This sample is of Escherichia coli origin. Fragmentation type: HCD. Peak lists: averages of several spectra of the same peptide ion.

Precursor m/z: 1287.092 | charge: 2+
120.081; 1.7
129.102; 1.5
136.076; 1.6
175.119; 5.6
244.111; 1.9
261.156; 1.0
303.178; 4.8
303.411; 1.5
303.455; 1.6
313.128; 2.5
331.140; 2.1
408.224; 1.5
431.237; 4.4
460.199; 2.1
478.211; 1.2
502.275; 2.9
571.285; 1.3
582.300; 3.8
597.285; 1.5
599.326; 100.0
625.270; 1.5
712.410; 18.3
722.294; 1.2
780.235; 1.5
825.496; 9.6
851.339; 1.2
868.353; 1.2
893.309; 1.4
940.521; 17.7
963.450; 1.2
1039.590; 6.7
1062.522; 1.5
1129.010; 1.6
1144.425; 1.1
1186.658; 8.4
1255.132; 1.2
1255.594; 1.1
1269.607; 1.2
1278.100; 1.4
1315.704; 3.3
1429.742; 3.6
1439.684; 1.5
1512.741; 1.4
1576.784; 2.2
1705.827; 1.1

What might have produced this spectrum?
- GWSFFNEEM(ox)NEFVDLLPAQQR, secure

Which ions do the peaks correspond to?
[(120.081, "imm. F"), (175.119, "y1"), (244.111, "b2"), (303.178, "y2"), (313.128, "b3-H2O"), (331.140, "b3"), (431.237, "y3"), (460.199, "b4-H2O"), (478.211, "b4"), (502.275, "y4"), (582.300, "y5-NH3"), (599.326, "y5"), (712.410, "y6"), (722.294, "b6-NH3"), (825.496, "y7"), (851.339, "b7-NH3"), (940.521, "y8"), (1039.590, "y9"), (1186.658, "y10"), (1278.100, "p-H2O++"), (1315.704, "y11"), (1429.742, "y12"), (1576.784, "y13"), (1705.827, "y14")]

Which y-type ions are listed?
y1, y2, y3, y4, y5, y6, y7, y8, y9, y10, y11, y12, y13 and y14.

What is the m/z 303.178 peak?
The ion y2 accounts for m/z 303.178: the last 2 residues (QR), charge 1+.

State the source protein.
Glucose-1-phosphate adenylyltransferase (glgC, P0A6V1), residues 87 to 107.

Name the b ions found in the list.
b2, b3 and b4.